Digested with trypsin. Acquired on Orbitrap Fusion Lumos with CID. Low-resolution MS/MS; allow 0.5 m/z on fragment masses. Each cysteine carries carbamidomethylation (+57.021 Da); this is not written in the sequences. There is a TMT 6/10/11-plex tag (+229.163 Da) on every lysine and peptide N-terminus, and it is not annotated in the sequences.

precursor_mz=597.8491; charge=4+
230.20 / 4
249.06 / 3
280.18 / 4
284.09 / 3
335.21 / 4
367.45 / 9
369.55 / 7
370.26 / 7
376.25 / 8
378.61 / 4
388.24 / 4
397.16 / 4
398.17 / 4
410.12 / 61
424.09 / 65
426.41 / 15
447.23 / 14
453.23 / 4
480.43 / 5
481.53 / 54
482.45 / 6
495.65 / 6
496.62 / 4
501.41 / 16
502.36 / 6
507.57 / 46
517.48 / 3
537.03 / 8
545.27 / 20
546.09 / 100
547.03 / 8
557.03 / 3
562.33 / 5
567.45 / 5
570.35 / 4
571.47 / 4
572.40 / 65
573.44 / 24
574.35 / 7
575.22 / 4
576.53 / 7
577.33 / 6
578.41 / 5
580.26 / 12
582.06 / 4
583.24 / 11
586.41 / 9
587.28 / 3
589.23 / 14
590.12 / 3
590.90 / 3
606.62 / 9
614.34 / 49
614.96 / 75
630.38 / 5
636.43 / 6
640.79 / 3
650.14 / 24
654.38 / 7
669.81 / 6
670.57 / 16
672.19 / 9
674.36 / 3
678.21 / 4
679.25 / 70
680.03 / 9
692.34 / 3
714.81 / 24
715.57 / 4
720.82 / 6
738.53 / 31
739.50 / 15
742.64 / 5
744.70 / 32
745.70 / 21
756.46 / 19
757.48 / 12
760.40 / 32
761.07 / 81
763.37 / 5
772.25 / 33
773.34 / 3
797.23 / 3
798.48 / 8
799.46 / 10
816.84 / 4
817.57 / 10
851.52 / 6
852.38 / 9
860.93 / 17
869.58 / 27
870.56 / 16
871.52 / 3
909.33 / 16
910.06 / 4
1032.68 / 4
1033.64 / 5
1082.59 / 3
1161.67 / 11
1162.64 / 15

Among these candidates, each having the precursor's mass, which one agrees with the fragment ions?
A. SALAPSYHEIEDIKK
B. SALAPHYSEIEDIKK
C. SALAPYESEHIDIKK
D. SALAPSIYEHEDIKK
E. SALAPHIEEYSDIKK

SALAPSIYEHEDIKK (D).

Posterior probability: 99%
Assignments: 367.45 = y2++ | 370.26 = b2-H2O | 376.25 = y1 | 388.24 = b2 | 424.09 = y3++ | 426.41 = b7-H2O++ | 481.53 = y4++ | 501.41 = b3 | 502.36 = b3 isotope | 507.57 = y8+++ | 545.27 = y9+++ | 546.09 = y5++ | 572.40 = b4 | 573.44 = b4 isotope | 606.62 = y11+++ | 614.34 = y6++ | 650.14 = b10++ | 679.25 = y7++ | 714.81 = b11++ | 738.53 = b6-H2O | 739.50 = b6-H2O isotope | 756.46 = b6 | 760.40 = y8++ | 772.25 = b12++ | 860.93 = y10++ | 869.58 = b7 | 870.56 = b7 isotope | 909.33 = y11++ | 1032.68 = b8 | 1161.67 = b9